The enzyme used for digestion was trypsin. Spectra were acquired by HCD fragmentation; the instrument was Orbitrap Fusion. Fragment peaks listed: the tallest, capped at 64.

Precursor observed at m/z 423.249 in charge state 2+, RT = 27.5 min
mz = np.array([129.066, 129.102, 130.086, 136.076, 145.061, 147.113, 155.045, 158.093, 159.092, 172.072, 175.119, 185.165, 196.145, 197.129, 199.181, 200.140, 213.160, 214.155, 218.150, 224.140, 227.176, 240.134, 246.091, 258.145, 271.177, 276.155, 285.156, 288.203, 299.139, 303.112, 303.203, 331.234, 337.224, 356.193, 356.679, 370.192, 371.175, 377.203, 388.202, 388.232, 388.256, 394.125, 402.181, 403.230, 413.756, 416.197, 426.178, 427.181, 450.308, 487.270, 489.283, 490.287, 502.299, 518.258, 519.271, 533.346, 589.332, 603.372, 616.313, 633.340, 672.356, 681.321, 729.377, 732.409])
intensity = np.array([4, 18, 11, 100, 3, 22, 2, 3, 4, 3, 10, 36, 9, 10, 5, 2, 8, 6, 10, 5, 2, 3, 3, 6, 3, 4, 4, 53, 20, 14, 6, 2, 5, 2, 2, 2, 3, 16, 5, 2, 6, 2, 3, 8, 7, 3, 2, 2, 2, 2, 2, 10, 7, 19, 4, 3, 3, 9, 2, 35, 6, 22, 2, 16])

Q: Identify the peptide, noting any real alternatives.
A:
* IVMNGIAK - 99%

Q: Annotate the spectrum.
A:
147.113 → y1
218.150 → y2
331.234 → y3
388.256 → y4
502.299 → y5
633.340 → y6
732.409 → y7
213.160 → b2
129.102 → y1-H2O
130.086 → y1-NH3
200.140 → y2-H2O
616.313 → y6-NH3
185.165 → a2
285.156 → int. NGI
303.112 → int. MNG
356.193 → int. NGIA
402.181 → int. VMNG
416.197 → int. MNGI